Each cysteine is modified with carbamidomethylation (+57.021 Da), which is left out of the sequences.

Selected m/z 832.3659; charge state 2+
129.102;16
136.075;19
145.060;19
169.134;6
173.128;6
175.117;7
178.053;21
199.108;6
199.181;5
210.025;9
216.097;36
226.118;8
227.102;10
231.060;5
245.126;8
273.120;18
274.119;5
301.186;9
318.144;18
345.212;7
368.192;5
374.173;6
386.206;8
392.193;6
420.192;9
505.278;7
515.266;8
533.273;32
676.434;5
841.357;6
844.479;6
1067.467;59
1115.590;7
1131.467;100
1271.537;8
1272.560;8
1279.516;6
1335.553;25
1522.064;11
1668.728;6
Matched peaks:
ion	m/z
y1	175.12
y9	1131.47
y11	1335.55
b2	145.06
b3	216.10
b5	386.21
b6	533.27
b12	1271.54
y2-17	245.13
y9-64	1067.47
b5-18	368.19
b6-18	515.27
a6	505.28
int PE-28	199.11
int PE	227.10
int FPE	374.17
Peptide: SGAIGFPEFM[Oxidation]SMMSR
Confidence: 0.55
Not ruled out: SGAIGFPEFMSM[Oxidation]MSR (0.25); SGAIGFPEFMSMM[Oxidation]SR (0.15)
Measured neutral mass: 1662.717 Da

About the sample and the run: Sample origin: Dictyostelium discoideum. Sample details: strain: AX3; genotype: wild type; treatment: immunoprecipitation with anti-O-Ser-fucose antibody; extract: anti-FOS immunoprecipitate. The protease used was trypsin. Fragmentation was carried out by HCD, with Q Exactive Plus as the instrument.